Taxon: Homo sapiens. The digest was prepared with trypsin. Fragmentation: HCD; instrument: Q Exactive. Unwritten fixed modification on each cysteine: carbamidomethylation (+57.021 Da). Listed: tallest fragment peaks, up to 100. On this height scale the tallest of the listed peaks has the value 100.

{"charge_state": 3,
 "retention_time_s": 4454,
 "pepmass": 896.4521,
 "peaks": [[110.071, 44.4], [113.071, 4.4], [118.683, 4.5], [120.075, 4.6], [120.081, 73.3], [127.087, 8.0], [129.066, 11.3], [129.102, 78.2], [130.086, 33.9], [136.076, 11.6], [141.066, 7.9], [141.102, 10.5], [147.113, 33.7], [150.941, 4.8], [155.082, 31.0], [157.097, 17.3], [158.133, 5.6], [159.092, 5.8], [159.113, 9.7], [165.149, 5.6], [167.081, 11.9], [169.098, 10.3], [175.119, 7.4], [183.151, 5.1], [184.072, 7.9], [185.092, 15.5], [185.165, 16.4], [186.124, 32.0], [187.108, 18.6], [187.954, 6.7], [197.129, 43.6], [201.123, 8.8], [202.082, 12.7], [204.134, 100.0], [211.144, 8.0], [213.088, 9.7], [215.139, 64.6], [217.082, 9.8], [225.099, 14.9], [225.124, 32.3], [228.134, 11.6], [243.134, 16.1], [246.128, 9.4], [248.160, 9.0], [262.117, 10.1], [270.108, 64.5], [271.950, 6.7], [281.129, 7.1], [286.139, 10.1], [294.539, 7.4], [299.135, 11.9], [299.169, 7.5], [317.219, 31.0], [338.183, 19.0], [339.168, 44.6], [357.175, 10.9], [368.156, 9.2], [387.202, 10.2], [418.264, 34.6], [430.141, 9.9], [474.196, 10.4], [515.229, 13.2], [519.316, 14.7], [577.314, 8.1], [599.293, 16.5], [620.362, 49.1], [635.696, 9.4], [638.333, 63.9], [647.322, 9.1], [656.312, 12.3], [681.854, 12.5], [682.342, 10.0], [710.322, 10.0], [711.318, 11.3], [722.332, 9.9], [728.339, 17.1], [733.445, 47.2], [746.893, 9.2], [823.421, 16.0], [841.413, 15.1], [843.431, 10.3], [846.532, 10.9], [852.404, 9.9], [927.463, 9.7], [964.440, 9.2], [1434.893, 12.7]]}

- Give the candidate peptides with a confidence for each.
  * ELNFSHLPSNSVSPGDCLLTTTLGK: confident, 99%

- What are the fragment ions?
  110.071	H immonium
120.081	F immonium
127.087	int PG-CO
129.102	y_1-H2O
130.086	y_1-NH3
147.113	y_1
155.082	int PG
157.097	int PS-CO
159.113	y_3^2
167.081	int PS-H2O
183.151	int LP-CO
184.072	int SN-H2O
185.092	int PS
186.124	y_2-H2O
187.108	y_2-NH3
201.123	y_4-NH3^2
202.082	int SN
204.134	y_2
211.144	int LP
215.139	a_2
225.099	int SH
225.124	b_2-H2O
228.134	int LN
243.134	b_2
262.117	int NF
270.108	int PGD
299.135	int PSN
317.219	y_3
338.183	int SHL
339.168	b_3-H2O
357.175	b_3
418.264	y_4
430.141	int PGDC
519.316	y_5
620.362	y_6
638.333	y_12^2
656.312	int PGDCLL
681.854	y_13^2
710.322	b_6-H2O
711.318	b_6-NH3
728.339	b_6
733.445	y_7
841.413	b_7
846.532	y_8